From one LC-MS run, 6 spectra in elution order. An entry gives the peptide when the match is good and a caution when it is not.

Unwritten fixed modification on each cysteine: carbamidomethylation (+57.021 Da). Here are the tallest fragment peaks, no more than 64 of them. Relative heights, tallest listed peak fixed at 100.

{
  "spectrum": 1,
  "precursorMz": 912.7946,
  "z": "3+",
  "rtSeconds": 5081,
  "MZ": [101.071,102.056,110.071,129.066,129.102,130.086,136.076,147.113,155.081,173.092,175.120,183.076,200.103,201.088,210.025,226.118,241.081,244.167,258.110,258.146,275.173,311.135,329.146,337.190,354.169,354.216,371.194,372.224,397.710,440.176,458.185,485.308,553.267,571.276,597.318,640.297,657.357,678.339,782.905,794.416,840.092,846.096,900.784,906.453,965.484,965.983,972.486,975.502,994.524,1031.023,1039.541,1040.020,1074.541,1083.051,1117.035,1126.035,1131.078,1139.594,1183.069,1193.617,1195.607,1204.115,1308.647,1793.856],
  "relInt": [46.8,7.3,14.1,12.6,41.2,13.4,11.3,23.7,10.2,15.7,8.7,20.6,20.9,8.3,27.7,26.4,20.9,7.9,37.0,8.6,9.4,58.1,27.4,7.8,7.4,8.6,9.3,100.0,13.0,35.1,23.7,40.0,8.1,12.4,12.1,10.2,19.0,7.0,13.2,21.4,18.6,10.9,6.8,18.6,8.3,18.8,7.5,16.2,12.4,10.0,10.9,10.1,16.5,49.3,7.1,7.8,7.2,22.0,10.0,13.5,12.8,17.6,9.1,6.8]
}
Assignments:
101.071 → imm(Q)
102.056 → a1
110.071 → imm(H)
129.102 → y1-18
130.086 → y1-17
147.113 → y1
173.092 → a2
183.076 → b2-18
200.103 → internal AQ
201.088 → b2
226.118 → internal PQ
258.110 → internal QE
258.146 → y2-17
275.173 → y2
311.135 → b3-18
329.146 → b3
354.216 → y3-18
371.194 → internal QEL
372.224 → y3
397.710 → y7^2
440.176 → b4-18
458.185 → b4
485.308 → y4
553.267 → b5-18
571.276 → b5
597.318 → y11^2
640.297 → b6-18
657.357 → y6
782.905 → y14^2
794.416 → y7
906.453 → p-18^3
975.502 → y18^2
994.524 → y9
1031.023 → b19-18^2
1039.541 → y19^2
1040.020 → b19^2
1074.541 → y20-17^2
1083.051 → y20^2
1117.035 → b21-18^2
1126.035 → b21^2
1131.078 → y21-17^2
1139.594 → y21^2
1193.617 → y11
1195.607 → y22-17^2
1204.115 → y22^2
1308.647 → y12
Possible sequences:
  EAQELSQNSAIKQDAQSLHGDIPQK selected as M+1 [highly likely]
Intensity explained: 82% | Measured neutral mass: 2735.362 Da (M+1 peak)

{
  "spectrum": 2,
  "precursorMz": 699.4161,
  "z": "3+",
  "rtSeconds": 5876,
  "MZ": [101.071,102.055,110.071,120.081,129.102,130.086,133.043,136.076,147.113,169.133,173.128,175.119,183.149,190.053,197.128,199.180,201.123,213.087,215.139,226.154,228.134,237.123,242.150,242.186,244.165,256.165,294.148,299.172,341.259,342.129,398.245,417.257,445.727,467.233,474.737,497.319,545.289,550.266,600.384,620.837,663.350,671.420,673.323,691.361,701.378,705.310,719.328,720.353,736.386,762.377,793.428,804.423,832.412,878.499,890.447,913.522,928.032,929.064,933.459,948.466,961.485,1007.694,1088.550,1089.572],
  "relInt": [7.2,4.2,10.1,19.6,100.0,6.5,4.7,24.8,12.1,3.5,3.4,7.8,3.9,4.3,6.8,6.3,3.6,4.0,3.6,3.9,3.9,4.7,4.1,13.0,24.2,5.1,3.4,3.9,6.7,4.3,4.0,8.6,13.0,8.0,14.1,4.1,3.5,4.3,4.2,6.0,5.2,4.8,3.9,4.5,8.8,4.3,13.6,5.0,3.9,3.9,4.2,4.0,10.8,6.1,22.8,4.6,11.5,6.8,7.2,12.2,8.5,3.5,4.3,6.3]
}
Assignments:
101.071 → imm(Q)
120.081 → imm(F)
129.102 → y1-18
130.086 → y1-17
147.113 → y1
242.186 → b2
299.172 → internal GLQ
417.257 → y3
445.727 → y8^2
545.289 → y10^2
878.499 → y17^2
890.447 → y8
928.032 → y18^2
961.485 → y9
1089.572 → y10
Possible sequences:
  LKVGLQVVAVKAPGFGDNRK [highly likely]
Mass error: -0.1 ppm | Intensity explained: 44% | Measured neutral mass: 2095.226 Da

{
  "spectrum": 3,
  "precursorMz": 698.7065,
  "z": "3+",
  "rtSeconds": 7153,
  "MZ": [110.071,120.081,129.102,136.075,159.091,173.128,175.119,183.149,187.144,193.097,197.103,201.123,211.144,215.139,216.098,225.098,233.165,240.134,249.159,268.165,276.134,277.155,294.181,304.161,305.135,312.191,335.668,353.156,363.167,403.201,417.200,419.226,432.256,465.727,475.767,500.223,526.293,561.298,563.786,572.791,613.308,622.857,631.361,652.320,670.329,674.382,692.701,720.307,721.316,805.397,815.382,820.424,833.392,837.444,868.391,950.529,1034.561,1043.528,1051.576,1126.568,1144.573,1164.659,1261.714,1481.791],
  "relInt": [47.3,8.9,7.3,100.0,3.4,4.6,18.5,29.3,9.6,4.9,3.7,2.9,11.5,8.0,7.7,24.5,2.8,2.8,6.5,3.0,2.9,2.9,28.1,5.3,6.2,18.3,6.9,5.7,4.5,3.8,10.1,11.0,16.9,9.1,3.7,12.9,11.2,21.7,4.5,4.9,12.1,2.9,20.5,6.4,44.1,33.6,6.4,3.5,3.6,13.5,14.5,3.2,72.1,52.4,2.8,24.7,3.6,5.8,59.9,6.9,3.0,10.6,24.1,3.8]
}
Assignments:
110.071 → imm(H)
120.081 → imm(F)
136.075 → imm(Y)
175.119 → y1
183.149 → internal PI-28
187.144 → internal IT-28
197.103 → a2
211.144 → internal PI
215.139 → internal IT
216.098 → internal SQ
225.098 → b2
249.159 → internal LY-28
276.134 → internal QF
277.155 → internal LY
294.181 → internal PIT-18
304.161 → y2
312.191 → internal PIT
335.668 → b6^2
353.156 → b3
363.167 → internal SQF
417.200 → b7^2
419.226 → y6^2
432.256 → y3
465.727 → b8^2
475.767 → y7^2
500.223 → b4
526.293 → y8^2
561.298 → y4
563.786 → b10-18^2
572.791 → b10^2
613.308 → b5
631.361 → y10^2
652.320 → b6-18
670.329 → b6
674.382 → y5
692.701 → p-18^3
805.397 → a7
815.382 → b7-18
820.424 → y6-17
833.392 → b7
837.444 → y6
950.529 → y7
1043.528 → b9
1051.576 → y8
1126.568 → b10-18
1144.573 → b10
1164.659 → y9
1261.714 → y10
1481.791 → y12
Possible sequences:
  HSQFLGYPITLYLEKER [about even]
  HSQFIGYPITLYLEKER [about even]
Measured neutral mass: 2093.098 Da

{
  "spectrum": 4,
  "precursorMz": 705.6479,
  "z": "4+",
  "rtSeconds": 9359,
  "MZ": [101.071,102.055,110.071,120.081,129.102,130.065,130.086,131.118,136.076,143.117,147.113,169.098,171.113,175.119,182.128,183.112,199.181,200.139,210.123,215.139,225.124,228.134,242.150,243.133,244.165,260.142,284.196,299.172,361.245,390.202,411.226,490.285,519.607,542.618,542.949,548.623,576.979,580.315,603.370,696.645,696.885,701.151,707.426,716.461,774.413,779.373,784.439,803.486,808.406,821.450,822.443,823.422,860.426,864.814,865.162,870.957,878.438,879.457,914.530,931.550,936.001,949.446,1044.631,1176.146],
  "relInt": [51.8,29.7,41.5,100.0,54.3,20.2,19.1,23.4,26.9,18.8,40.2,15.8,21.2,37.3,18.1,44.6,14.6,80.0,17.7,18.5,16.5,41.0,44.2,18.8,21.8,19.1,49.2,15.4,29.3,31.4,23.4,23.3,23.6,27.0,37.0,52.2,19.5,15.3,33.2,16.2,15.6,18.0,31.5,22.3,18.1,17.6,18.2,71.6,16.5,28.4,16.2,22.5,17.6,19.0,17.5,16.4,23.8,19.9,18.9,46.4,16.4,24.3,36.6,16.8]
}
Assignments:
101.071 → a1
102.055 → imm(E)
110.071 → imm(H)
129.102 → y1-18
130.086 → y1-17
147.113 → y1
200.139 → a2
210.123 → b2-18
228.134 → b2
299.172 → internal IQG
361.245 → y3
490.285 → y4
580.315 → y15^3
603.370 → y5
716.461 → y6
803.486 → y7
821.450 → b8-18
822.443 → b8-17
879.457 → b16-17^2
931.550 → y8
936.001 → b17-17^2
1044.631 → y9
Possible sequences:
  QVIQGLEALKNEHNSILQSLLETLK selected as M+1 [highly likely]
Intensity explained: 41% | Measured neutral mass: 2818.562 Da (M+1 peak)

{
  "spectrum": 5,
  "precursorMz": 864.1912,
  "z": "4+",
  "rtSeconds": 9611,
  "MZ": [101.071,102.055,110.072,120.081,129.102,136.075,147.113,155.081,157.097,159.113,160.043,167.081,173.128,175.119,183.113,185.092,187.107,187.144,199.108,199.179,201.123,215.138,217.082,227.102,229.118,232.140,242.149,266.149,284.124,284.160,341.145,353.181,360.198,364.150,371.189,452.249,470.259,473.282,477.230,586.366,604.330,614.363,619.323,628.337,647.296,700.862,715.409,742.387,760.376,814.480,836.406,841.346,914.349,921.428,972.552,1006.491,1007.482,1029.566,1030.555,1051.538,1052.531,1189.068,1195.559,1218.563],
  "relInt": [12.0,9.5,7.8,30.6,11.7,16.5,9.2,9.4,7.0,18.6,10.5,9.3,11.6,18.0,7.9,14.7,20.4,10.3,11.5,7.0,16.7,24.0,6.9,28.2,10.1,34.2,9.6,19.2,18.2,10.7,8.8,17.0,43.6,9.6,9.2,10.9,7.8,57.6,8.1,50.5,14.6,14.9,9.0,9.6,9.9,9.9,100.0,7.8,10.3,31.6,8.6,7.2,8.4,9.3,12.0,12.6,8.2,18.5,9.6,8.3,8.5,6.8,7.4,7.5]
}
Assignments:
101.071 → imm(Q)
102.055 → imm(E)
110.072 → imm(H)
120.081 → imm(F)
155.081 → internal GP
157.097 → internal SP-28
159.113 → a2
167.081 → internal SP-18
173.128 → internal TV-28
175.119 → y1
183.113 → internal TV-18
185.092 → internal SP
187.107 → b2
199.108 → internal PE-28
201.123 → internal TV
217.082 → internal SE
227.102 → internal PE
229.118 → internal LD
232.140 → y2
242.149 → internal LQ
266.149 → b3-18
284.124 → internal GPE
284.160 → b3
341.145 → internal GPEG
353.181 → b4-18
360.198 → y3
364.150 → internal SEF
371.189 → b4
452.249 → b5-18
470.259 → b5
473.282 → y4
477.230 → internal SEFL
586.366 → y5
619.323 → y12-18^2
628.337 → y12^2
715.409 → y6
814.480 → y7
972.552 → y9
1029.566 → y10
1189.068 → y22-17^2
Possible sequences:
  VSPSVSEFLLQLDSCHLDLGPEGGTVELIQGR selected as M+1 [highly likely]
Intensity explained: 75% | Measured neutral mass: 3452.736 Da (M+1 peak)

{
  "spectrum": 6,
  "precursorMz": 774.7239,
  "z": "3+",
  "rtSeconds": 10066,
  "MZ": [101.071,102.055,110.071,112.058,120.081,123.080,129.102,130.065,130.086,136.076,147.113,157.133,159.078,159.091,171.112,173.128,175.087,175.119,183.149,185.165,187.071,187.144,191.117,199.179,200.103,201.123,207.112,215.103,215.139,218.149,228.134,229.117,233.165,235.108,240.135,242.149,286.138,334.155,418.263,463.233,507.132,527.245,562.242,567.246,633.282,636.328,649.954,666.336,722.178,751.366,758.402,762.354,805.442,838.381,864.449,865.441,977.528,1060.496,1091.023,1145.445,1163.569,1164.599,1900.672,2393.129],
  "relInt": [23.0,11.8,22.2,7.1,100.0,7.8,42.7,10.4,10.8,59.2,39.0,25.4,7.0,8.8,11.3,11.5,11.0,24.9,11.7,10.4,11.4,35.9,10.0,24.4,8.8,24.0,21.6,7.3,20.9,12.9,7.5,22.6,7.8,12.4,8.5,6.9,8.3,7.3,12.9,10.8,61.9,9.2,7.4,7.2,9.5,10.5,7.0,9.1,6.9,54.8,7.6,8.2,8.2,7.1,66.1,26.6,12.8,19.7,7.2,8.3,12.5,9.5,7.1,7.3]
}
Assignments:
101.071 → imm(Q)
102.055 → imm(E)
129.102 → y1-18
130.086 → y1-17
136.076 → imm(Y)
147.113 → y1
201.123 → y2-17
207.112 → a2
218.149 → y2
235.108 → b2
286.138 → internal N(deam)AV
418.263 → y4
527.245 → internal PTEAQ
562.242 → b5
633.282 → b6
636.328 → y6
751.366 → y7
864.449 → y8
977.528 → y9
1060.496 → b10
Possible sequences:
  YAPTEAQLN(deam)AVDALIDSMSLAK [about even]
  YAPTEAQ(deam)LNAVDALIDSMSLAK [less likely]
Measured neutral mass: 2321.150 Da

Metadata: Sample organism: Homo sapiens. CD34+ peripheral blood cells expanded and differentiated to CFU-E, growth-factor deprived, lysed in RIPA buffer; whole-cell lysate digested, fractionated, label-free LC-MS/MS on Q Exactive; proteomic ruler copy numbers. Recorded for this sample: strain: primary erythroid progenitor (CFU-E) cells; material: whole cell lysate; clinical group: healthy donor; treatment: unstimulated, growth factor deprived; method: label-free LC-MS/MS, Q Exactive. Cleaved with trypsin. The technique used to fragment the peptides was HCD.